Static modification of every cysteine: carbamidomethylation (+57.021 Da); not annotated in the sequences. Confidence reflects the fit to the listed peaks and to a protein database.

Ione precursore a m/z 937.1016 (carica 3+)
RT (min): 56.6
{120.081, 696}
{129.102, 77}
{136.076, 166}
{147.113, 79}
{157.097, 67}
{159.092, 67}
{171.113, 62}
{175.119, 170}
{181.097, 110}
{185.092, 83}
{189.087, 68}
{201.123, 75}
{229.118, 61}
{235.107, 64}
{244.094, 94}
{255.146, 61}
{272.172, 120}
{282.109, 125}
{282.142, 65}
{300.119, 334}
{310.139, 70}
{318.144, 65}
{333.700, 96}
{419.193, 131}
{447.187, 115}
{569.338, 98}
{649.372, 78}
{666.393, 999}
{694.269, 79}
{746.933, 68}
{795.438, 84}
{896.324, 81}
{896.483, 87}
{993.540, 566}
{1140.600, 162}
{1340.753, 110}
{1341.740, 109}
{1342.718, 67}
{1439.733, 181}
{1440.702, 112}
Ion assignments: 175.119: y1 | 272.172: y2 | 569.338: y5 | 666.393: y6 | 333.700: y6++ | 795.438: y7 | 896.483: y8 | 993.540: y9 | 1140.600: y10 | 1439.733: y13 | 189.087: b2 | 694.269: b6 | 896.324: b8 | 255.146: y2-NH3 | 649.372: y6-NH3 | 318.144: b3-H2O | 157.097: int PS-CO | 185.092: int PS | 201.123: int SL | 229.118: int DI | 235.107: int SF | 244.094: int DQ | 282.109: int PSD-H2O | 282.142: int PPS | 300.119: int PSD | 447.187: int FPSD | 120.081: imm. F
Proposed peptide: TSFDQDSDVDIFPSDFPTEPPSLPR, 0.99
Molecular formula: C125H181N29O45
Precursor mass error: +2.3 ppm
Intensity explained: 80%
Backbone bonds with an ion: 12 of 24
Order taken from the database: T1-S2, F3-D6, S7-D8, V9-F12, P13-D15, P21-L23

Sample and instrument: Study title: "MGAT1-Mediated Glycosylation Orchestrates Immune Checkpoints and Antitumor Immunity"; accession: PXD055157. Sample source (organism): Homo sapiens. Sample details: strain: MDA-MB-468; material: cell lysate; extract: anti-Flag immunopurification, on-bead digest. Digestion: trypsin. These are HCD spectra acquired on Q Exactive Plus.